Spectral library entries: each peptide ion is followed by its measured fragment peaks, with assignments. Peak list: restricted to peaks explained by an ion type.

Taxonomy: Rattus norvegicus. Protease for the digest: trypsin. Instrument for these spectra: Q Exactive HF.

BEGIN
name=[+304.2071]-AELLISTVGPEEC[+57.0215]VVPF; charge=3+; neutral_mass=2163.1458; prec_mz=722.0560
#M/Z, abundance, Annotation
1188.72, 0.14, b9
1131.69, 0.05, b8
1113.68, 0.21, b8-H2O
1032.63, 0.07, b7
1014.61, 0.25, b7-H2O
931.58, 0.14, b6
913.57, 0.15, b6-H2O
844.54, 0.50, b5
731.46, 1.00, b4
714.31, 0.03, int(PEEC[+57.0215]VV)
618.38, 0.46, b3
615.24, 0.06, int(PEEC[+57.0215]V)
516.18, 0.06, int(PEEC[+57.0215])
505.29, 0.09, b2
413.17, 0.09, int(GPEE)
376.25, 0.07, b1
356.15, 0.14, int(PEE)
348.26, 0.21, a1
305.21, 0.07, intact tag
284.13, 0.08, int(GPE)
263.14, 0.73, y2
120.08, 0.32, imm(F)
END
Probability: 99%

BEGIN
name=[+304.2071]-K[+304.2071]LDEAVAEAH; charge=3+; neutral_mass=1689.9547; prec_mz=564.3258
#M/Z, abundance, Annotation
1690.96, 0.09, precursor
1535.89, 0.06, b9
1464.85, 0.32, b8
1436.86, 0.05, a8
1335.81, 0.42, b7
1264.78, 0.49, b6
1236.78, 0.10, a6
1165.71, 0.66, b5
1137.71, 0.10, a5
1094.67, 0.27, b4
1066.68, 0.02, a4
965.63, 0.15, b3
954.45, 0.01, y9
850.60, 0.02, b2
737.52, 0.04, b1
726.34, 0.01, y7
526.26, 0.02, y5
427.19, 0.06, y4
356.16, 0.04, y3
338.15, 0.04, y3-H2O
305.21, 0.03, intact tag
227.11, 0.25, y2
209.10, 0.07, y2-H2O
201.09, 0.03, int(EA)
173.09, 0.01, int(EA-CO)
171.11, 0.02, int(AV)
156.08, 1.00, y1
110.07, 0.61, imm(H)
END
Probability: 99%